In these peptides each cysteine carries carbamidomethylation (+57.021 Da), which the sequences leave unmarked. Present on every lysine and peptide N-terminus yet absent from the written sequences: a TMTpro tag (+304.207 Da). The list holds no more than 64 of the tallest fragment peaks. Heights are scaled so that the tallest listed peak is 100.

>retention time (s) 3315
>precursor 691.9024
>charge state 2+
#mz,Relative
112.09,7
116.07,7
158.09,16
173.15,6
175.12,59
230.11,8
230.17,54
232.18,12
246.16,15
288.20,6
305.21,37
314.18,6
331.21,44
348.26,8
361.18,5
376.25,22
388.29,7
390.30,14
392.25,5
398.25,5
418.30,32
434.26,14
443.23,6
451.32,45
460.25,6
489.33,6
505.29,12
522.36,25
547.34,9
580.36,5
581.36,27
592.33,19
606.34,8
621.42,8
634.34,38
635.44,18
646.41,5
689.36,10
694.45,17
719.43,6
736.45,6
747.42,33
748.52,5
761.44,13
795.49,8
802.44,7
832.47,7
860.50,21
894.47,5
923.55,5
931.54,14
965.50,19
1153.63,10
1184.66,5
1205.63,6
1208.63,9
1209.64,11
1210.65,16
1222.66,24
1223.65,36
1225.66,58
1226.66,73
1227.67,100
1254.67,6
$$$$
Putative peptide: LYITQEGVR
Conf.: 0.99
Close rivals: none in contention
PTMs: only the fixed ones
Molecular formula: C56[13C]7H104N14[15N]2O18
Monoisotopic mass: 1381.7890 Da
Mass error: +0.9 ppm
Protein match: AP-2 complex subunit mu (AP2M, O23140)
Residues: 135-143
Neutral mass: 1381.790 Da
Annotation: y(1)+ = 175.12, y(3)+ = 331.21, y(4)+ = 460.25, y(6)+ = 689.36, y(7)+ = 802.44, y(8)+ = 965.50, b(1)+ = 418.30, b(2)+ = 581.36, b(3)+ = 694.45, b(4)+ = 795.49, b(5)+ = 923.55, y(1)-NH3+ = 158.09, y(3)-NH3+ = 314.18, y(4)-NH3+ = 443.23, a(1)+ = 390.30, R-NH3 immonium = 112.09, tag ion = 305.21

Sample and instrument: Sample: Arabidopsis thaliana. Recorded for this sample: material: seedlings; medium: MS solid medium. The digesting enzyme was trypsin. Instrument: Q Exactive HF; fragmentation: HCD.